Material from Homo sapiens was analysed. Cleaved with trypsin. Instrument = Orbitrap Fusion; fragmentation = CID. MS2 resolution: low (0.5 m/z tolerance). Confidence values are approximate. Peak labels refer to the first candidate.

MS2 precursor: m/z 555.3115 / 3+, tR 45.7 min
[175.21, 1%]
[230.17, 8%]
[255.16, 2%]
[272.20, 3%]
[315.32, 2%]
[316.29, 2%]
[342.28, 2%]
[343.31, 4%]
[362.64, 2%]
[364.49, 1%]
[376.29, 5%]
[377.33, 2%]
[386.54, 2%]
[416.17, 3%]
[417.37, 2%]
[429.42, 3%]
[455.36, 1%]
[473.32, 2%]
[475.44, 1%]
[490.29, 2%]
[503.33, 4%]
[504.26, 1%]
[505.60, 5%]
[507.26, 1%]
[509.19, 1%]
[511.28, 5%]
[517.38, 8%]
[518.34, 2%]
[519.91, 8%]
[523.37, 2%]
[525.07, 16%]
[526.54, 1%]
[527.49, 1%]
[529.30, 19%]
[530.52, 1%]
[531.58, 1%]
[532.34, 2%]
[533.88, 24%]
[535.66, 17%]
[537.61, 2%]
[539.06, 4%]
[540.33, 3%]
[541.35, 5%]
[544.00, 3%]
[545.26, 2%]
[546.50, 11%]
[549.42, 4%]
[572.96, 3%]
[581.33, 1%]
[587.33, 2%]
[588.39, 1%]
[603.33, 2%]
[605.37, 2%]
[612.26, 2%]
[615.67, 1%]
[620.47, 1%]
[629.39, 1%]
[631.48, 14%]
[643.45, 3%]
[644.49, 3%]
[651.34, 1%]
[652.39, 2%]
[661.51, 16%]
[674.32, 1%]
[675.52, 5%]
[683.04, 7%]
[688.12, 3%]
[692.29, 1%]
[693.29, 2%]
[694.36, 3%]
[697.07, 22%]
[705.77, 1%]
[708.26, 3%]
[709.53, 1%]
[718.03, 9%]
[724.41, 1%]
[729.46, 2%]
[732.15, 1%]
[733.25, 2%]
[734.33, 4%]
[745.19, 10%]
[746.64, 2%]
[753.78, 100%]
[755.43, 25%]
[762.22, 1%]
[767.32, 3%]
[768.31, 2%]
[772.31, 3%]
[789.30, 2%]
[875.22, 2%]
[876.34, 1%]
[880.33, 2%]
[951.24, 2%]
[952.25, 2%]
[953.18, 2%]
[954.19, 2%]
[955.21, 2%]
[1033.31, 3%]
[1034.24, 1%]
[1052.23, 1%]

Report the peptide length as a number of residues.
9 amino acid residues.

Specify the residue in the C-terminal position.
R, arginine.

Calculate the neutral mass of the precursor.
A neutral mass of 1662.913 Da follows from (m/z − 1.00728) × 3.

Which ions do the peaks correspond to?
272.20 y2
517.38 y6^2+
661.51 y8^2+
343.31 b1
503.33 b2
631.48 b3
697.07 b7^2+
745.19 b8^2+
255.16 y2-NH3
504.26 b2 13C

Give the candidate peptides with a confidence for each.
[+229.1629]-LC[+57.0215]QPFC[+57.0215]K[+229.1629]PR (99%)

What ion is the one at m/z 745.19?
At m/z 745.19 the ion is b8^2+, which denotes the first 8 residues (LCQPFCKP), charge 2+.